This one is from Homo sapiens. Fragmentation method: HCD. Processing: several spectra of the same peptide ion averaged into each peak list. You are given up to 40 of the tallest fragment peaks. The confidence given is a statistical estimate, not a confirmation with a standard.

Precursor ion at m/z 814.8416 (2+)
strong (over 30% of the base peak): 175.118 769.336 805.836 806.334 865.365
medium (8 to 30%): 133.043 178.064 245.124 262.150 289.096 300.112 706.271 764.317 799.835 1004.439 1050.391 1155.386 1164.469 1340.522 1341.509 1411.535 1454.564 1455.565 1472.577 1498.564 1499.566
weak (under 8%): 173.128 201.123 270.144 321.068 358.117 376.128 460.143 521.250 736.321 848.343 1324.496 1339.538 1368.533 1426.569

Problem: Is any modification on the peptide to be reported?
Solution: Yes, as follows: carbamidomethylation on C4, carbamidomethylation on C5, carbamidomethylation on C9 and carbamidomethylation on C10.

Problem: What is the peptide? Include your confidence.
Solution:
1. ISSC[Carbamidomethyl]C[Carbamidomethyl]RPSC[Carbamidomethyl]C[Carbamidomethyl]VSR - 99%

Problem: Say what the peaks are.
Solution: {"y7": 865.365, "precursor-17^2": 806.334, "precursor-18^2": 805.836, "y1": 175.118, "b6": 764.317, "y11-17^2": 706.271, "C(cam) immonium": 133.043, "y9-17": 1164.469, "y12-17 M+1": 1499.566, "y8-17": 1004.439, "y12-17": 1498.564, "b12 M+1": 1455.565, "y11-17": 1411.535, "b12": 1454.564, "y2-17": 245.124, "y2": 262.150, "y10-17": 1324.496, "a12": 1426.569, "y7-17": 848.343, "b2": 201.123, "a2": 173.128, "int. C[Carbamidomethyl]C[Carbamidomethyl]": 321.068, "y4": 521.250, "a6": 736.321, "b3-18": 270.144}

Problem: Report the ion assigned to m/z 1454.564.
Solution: You are looking at b12 at m/z 1454.564, which corresponds to the first 12 residues (ISSCCRPSCCVS), charge 1+.

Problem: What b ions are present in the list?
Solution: b2, b6 and b12.

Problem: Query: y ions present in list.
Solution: y1, y2, y4 and y7.

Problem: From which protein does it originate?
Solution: Keratin-associated protein 4-6 (KRTAP4-6, Q9BYQ5), residues 111 to 123.